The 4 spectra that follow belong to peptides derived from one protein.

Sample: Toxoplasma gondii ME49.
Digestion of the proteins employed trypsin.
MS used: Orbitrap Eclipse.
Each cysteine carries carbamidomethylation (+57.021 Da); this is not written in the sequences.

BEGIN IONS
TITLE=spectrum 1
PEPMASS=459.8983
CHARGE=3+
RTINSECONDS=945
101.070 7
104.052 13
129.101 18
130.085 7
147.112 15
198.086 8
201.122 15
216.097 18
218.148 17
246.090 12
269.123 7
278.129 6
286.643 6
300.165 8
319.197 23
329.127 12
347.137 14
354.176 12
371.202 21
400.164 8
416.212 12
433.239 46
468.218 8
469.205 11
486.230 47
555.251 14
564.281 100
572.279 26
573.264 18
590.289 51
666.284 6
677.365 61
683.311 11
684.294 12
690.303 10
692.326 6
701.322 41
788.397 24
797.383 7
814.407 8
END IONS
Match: KGNADSQLMNTAK
P(correct): 0.99
Fragment ions: Imm-Q at 101.07 | Imm-M at 104.05 | y1-H2O at 129.10 | y1-NH3 at 130.09 | y1 at 147.11 | internal SQ-H2O at 198.09 | y2-NH3 at 201.12 | internal SQ at 216.10 | y2 at 218.15 | internal MN at 246.09 | b6-H2O++ at 278.13 | b3 at 300.17 | y3 at 319.20 | internal MNT-H2O at 329.13 | internal MNT at 347.14 | b4-NH3 at 354.18 | b4 at 371.20 | y4-NH3 at 416.21 | y4 at 433.24 | b5-H2O at 468.22 | b5-NH3 at 469.21 | b5 at 486.23 | b6-H2O at 555.25 | y5 at 564.28 | b6 at 573.26 | y6 at 677.37 | b7-H2O at 683.31 | b7-NH3 at 684.29 | b7 at 701.32 | y7-NH3 at 788.40 | b8-NH3 at 797.38 | b8 at 814.41

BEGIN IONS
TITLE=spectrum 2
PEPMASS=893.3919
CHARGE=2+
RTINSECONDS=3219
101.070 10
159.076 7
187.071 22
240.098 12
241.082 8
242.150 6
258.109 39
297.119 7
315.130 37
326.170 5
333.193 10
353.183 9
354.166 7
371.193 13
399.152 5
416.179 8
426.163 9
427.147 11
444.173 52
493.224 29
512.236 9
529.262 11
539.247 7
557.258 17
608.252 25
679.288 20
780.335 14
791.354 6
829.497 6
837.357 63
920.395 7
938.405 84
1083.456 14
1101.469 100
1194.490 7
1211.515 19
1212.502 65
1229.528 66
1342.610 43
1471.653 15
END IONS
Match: GEQEIQYTGTADCWK
P(correct): 0.99
Fragment ions: Imm-Q at 101.07 | a2 at 159.08 | b2 at 187.07 | internal EQ-H2O at 240.10 | internal IQ at 242.15 | internal EQ at 258.11 | b3-H2O at 297.12 | b3 at 315.13 | y2 at 333.19 | internal QEI-H2O at 353.18 | internal QEI at 371.19 | a4 at 416.18 | b4-H2O at 426.16 | b4-NH3 at 427.15 | b4 at 444.17 | y3 at 493.22 | a5 at 529.26 | b5-H2O at 539.25 | b5 at 557.26 | y4 at 608.25 | y5 at 679.29 | y6 at 780.34 | y13-H2O++ at 791.35 | y7 at 837.36 | y8-H2O at 920.40 | y8 at 938.41 | y9-H2O at 1083.46 | y9 at 1101.47 | y10-H2O at 1211.52 | y10-NH3 at 1212.50 | y10 at 1229.53 | y11 at 1342.61 | y12 at 1471.65

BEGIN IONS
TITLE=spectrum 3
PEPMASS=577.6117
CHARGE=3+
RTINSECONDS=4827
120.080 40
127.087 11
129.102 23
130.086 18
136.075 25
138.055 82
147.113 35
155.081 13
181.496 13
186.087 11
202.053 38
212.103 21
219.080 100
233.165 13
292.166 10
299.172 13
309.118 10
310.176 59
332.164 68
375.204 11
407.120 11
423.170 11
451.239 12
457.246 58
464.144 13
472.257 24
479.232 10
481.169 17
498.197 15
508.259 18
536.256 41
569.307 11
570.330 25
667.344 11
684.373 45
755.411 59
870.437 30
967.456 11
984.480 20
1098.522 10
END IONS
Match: AM(ox)LFGPNNDANLFYK
P(correct): 0.99
Fragment ions: Imm-F at 120.08 | y1-H2O at 129.10 | y1-NH3 at 130.09 | Imm-Y at 136.08 | y1 at 147.11 | b2-CH4SO at 155.08 | internal AN at 186.09 | internal PN at 212.10 | b2 at 219.08 | y2-H2O at 292.17 | internal ANL at 299.17 | y2 at 310.18 | b3 at 332.16 | internal NLF at 375.20 | a4 at 451.24 | y3 at 457.25 | b5-CH4SO at 472.26 | b4 at 479.23 | a5 at 508.26 | b5 at 536.26 | b6-CH4SO at 569.31 | y4 at 570.33 | y5-NH3 at 667.34 | y5 at 684.37 | y6 at 755.41 | y7 at 870.44 | y8-NH3 at 967.46 | y8 at 984.48 | y9 at 1098.52

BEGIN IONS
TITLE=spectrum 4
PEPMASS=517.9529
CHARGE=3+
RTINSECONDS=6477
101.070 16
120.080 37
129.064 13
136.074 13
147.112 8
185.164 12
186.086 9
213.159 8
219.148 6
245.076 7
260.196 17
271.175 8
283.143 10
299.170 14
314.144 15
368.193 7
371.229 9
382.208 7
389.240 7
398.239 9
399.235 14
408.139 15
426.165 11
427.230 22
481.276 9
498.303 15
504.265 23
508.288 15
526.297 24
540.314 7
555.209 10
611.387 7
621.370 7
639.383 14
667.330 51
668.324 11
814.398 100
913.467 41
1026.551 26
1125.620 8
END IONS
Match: GAGGALVLVFYDELK
P(correct): 0.99
Fragment ions: a2 at 101.07 | Imm-F at 120.08 | b2 at 129.06 | Imm-Y at 136.07 | y1 at 147.11 | internal LV-CO at 185.16 | b3 at 186.09 | internal LV at 213.16 | internal DE at 245.08 | y2 at 260.20 | internal GGAL at 299.17 | b5 at 314.14 | y3-H2O at 371.23 | y3 at 389.24 | a6 at 399.24 | internal YDE at 408.14 | internal FYD at 426.17 | b6 at 427.23 | a7 at 498.30 | y4 at 504.27 | b7-H2O at 508.29 | b7 at 526.30 | internal FYDE at 555.21 | a8 at 611.39 | b8-H2O at 621.37 | b8 at 639.38 | y5 at 667.33 | y6 at 814.40 | y7 at 913.47 | y8 at 1026.55 | y9 at 1125.62

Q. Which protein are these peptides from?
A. ADP/ATP translocase (TGME49_249900, A0A125YLS6).

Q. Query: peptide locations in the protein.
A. KGNADSQLMNTAK (14-26), AMLFGPNNDANLFYK (216-230), GEQEIQYTGTADCWK (264-278), GAGGALVLVFYDELK (300-314).

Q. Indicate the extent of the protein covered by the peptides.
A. The protein has 318 residues and they cover 58 of them (18%).